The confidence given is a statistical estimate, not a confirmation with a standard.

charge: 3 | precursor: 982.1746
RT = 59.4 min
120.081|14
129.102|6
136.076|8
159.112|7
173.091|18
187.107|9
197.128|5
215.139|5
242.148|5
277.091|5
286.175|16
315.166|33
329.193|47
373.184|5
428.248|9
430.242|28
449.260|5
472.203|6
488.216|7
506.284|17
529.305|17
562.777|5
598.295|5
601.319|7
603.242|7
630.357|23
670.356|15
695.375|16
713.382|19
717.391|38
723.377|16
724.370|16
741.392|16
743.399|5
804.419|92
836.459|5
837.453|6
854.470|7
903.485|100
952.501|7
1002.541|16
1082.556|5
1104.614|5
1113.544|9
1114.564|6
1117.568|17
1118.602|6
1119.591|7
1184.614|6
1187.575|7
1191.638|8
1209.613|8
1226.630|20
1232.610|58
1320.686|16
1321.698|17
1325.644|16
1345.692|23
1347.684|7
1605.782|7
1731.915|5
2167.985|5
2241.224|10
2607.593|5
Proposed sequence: SVQIQNALGSDIIMQLDDVVSSTVTGPR selected as M+1
Match confidence: 0.85
Close rivals: none close
Modifications: none | Calculated monoisotopic mass: 2942.5019 Da | Share of listed intensity explained: 71% | Bonds covered: 19 of 27 | Residues the ladder does not order: S1-V2, Q5-N6, G9-D11, I13-Q15, G26-R28
Peak assignments: 159.112 [a2], 187.107 [b2], 242.148 [int(QI)], 286.175 [int(VVS)], 315.166 [b3], 329.193 [y3], 428.248 [b4], 430.242 [y4], 472.203 [int(QLDD)], 488.216 [int(MQLD)], 529.305 [y5], 630.357 [y6], 670.356 [b6], 717.391 [y7], 723.377 [b7-H2O], 724.370 [b7-NH3], 741.392 [b7], 804.419 [y8], 836.459 [b8-H2O], 837.453 [b8-NH3], 854.470 [b8], 903.485 [y9], 1002.541 [y10], 1113.544 [b11], 1117.568 [y11], 1209.613 [b12-NH3], 1226.630 [b12], 1232.610 [y12], 1321.698 [b13-H2O], 1345.692 [y13]

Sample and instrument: The specimen is from Homo sapiens. Digestion: trypsin. Fragmentation method: HCD.